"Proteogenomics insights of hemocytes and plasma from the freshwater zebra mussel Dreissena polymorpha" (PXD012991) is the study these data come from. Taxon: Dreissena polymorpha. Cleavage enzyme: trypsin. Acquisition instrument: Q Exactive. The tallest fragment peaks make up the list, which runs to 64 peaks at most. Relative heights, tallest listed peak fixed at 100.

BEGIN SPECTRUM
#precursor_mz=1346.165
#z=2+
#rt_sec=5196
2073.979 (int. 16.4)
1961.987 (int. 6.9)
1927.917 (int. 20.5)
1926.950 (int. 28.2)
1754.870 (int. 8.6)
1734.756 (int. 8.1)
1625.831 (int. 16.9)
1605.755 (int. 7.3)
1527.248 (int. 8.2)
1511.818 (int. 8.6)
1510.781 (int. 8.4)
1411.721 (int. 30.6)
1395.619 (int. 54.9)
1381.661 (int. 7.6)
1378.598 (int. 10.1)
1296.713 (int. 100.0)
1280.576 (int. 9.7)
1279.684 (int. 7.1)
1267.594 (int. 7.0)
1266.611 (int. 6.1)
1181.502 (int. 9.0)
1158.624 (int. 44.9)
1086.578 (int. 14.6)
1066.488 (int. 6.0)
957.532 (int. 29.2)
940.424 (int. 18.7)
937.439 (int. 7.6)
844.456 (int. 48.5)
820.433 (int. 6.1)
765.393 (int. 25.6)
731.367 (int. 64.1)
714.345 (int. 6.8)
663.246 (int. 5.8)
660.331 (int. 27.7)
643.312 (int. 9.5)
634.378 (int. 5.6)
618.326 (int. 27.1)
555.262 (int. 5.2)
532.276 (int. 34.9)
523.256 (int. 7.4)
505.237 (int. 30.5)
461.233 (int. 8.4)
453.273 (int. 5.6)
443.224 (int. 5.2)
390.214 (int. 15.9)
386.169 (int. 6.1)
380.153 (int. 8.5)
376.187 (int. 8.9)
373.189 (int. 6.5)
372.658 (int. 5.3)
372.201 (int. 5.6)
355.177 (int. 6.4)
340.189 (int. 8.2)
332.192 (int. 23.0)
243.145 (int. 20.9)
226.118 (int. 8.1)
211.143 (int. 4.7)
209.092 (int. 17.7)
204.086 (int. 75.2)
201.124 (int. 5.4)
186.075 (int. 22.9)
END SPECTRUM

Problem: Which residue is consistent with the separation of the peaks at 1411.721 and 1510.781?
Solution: That is a gap of 99.060, so it matches valine (V) (residue mass 99.068).

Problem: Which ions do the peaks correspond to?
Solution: 201.124 (y2-NH3) | 211.143 (int. PL) | 226.118 (b2-NH3) | 243.145 (b2) | 332.192 (y3) | 372.201 (b3-H2O) | 373.189 (b3-NH3) | 376.187 (int. FDL) | 386.169 (int. AENA) | 390.214 (b3) | 443.224 (y4-H2O) | 453.273 (int. PLEI) | 461.233 (y4) | 505.237 (b4) | 523.256 (int. FDLF) | 532.276 (y5) | 618.326 (b5) | 643.312 (y6-NH3) | 660.331 (y6) | 714.345 (y7-NH3) | 731.367 (y7) | 765.393 (b6) | 844.456 (y8) | 937.439 (b8) | 957.532 (y9) | 1066.488 (b9) | 1086.578 (y10) | 1181.502 (b10) | 1279.684 (y12-NH3) | 1280.576 (b11) | 1296.713 (y12) | 1378.598 (b12-NH3) | 1395.619 (b12) | 1411.721 (y13) | 1510.781 (y14) | 1605.755 (b14) | 1625.831 (y15) | 1734.756 (b15) | 1754.870 (y16) | 1926.950 (y18) | 2073.979 (y19)

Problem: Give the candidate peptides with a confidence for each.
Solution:
  NKFDLFGDEDVDPLEIIAQAENAK [firm]

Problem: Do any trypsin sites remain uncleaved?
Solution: 1: after K2.

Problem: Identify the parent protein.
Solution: Hyaluronan/mRNA-binding protein domain-containing protein (DPMN_092745, A0A9D4R0C1), residues 11 to 34.

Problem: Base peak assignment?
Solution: The peak at m/z 1296.713 is y12: the last 12 residues (PLEIIAQAENAK), charge 1+.